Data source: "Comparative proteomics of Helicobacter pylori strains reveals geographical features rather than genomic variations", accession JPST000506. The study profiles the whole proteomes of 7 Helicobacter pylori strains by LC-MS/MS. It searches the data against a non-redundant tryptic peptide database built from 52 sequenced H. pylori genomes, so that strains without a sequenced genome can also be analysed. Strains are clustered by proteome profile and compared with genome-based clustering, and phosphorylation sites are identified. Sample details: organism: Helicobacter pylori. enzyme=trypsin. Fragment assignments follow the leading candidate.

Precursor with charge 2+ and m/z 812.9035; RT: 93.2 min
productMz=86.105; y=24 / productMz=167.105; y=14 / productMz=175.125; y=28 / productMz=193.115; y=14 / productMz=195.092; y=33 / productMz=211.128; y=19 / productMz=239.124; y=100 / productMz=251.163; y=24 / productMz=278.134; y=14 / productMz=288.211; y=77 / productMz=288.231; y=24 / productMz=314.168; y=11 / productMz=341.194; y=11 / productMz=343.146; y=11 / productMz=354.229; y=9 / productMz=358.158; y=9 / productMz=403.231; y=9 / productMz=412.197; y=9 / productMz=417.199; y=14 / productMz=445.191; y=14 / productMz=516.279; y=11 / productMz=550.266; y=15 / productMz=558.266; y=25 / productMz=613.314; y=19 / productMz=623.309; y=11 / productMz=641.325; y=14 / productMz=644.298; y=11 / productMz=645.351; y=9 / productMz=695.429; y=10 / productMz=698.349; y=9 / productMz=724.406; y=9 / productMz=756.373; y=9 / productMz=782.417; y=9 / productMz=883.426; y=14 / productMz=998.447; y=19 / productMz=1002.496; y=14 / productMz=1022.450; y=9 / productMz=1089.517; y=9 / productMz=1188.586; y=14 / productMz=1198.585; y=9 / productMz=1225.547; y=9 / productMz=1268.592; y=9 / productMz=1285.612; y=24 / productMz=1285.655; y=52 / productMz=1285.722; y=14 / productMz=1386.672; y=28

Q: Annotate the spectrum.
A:
* 403.231 = y3
* 645.351 = y5
* 782.417 = y6
* 1002.496 = y8
* 1089.517 = y9
* 1188.586 = y10
* 1285.655 = y11
* 1386.672 = y12
* 623.309 = b6

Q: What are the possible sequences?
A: THTPVSGYHIEDLR
Est. probability: 0.99

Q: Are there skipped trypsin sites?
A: There are none.

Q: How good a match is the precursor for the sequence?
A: A theoretical m/z of 812.9075 puts the error at -5.0 ppm.

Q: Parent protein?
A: Transcription termination factor Rho (rho, P56466, Helicobacter pylori), residues 16 to 29.